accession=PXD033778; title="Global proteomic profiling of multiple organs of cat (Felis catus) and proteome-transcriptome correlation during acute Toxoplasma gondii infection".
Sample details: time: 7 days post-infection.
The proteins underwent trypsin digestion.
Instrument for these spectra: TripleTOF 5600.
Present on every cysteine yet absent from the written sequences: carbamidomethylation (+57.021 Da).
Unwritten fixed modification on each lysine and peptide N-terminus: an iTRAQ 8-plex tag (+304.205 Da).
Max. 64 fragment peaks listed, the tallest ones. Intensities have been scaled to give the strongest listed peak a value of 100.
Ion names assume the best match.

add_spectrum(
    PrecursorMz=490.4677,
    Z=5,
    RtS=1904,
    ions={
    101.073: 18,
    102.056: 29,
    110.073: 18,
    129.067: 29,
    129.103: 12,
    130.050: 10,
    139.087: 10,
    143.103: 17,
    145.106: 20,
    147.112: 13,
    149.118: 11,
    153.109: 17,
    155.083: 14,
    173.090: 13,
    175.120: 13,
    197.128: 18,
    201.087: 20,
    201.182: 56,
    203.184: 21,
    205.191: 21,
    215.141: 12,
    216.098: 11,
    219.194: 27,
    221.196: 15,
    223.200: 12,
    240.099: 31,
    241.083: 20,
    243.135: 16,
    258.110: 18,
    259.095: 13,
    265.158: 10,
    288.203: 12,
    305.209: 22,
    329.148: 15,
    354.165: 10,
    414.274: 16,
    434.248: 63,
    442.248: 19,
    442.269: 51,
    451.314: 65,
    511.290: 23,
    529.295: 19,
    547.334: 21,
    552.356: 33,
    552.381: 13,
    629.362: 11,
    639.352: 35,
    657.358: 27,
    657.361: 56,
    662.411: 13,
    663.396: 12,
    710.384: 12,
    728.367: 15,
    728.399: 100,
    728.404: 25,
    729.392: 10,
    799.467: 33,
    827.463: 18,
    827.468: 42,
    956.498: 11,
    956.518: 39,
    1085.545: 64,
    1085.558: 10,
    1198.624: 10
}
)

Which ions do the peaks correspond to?
728.399 b4, 451.314 y1, 657.361 b3, 442.269 b1, 827.468 b5, 956.518 b6, 639.352 b3-H2O, 552.356 y2, 799.467 a5, 102.056 Imm-E, 511.290 b2-H2O, 529.295 b2, 110.073 Imm-H, 414.274 a1, 329.148 int. AEQ, 662.411 y3-H2O, 710.384 b4-H2O, 663.396 y3-NH3, 629.362 a3, 1198.624 b8, 1085.558 b7, 265.158 b2^2

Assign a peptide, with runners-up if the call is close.
HSQAVEELAEQLEQTK
Posterior probability: 0.99
Other candidates: none

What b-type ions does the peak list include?
b1, b2, b3, b4, b5, b6, b7 and b8.

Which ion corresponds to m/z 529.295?
It is b2 at m/z 529.295: the first 2 residues (HS), charge 1+.

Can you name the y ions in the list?
y1 and y2.

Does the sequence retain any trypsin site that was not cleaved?
None present.